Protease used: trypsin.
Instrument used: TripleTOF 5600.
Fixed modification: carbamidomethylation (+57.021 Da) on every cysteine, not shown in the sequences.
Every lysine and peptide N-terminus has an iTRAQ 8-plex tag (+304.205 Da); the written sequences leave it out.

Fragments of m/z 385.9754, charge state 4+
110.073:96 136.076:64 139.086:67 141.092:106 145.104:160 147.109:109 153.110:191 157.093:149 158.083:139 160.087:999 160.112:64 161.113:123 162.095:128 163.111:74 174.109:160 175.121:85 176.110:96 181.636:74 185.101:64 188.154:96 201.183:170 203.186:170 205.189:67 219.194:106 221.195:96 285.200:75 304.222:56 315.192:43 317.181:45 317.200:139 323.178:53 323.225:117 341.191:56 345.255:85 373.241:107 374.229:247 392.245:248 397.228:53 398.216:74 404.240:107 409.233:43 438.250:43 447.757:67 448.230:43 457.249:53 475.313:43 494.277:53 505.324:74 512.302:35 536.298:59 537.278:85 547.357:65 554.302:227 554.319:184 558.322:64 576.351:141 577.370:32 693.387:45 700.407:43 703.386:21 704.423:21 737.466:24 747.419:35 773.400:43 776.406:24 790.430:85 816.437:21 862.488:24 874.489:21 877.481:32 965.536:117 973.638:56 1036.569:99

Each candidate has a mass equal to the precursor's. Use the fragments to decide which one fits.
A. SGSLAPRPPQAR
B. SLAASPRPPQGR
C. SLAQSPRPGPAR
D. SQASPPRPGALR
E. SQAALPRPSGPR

B
Per candidate, the matched b and y ions number 3 for A, 9 for B, 6 for C, 2 for D and 2 for E.

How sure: 0.99
Assigned peaks: 175.121 [y1+] | 457.249 [y4+] | 554.302 [y5+] | 404.240 [y7++] | 447.757 [y8++] | 965.536 [y9+] | 1036.569 [y10+] | 392.245 [b1+] | 505.324 [b2+] | 537.278 [y5-NH3+] | 693.387 [y6-NH3+] | 790.430 [y7-NH3+] | 877.481 [y8-NH3+]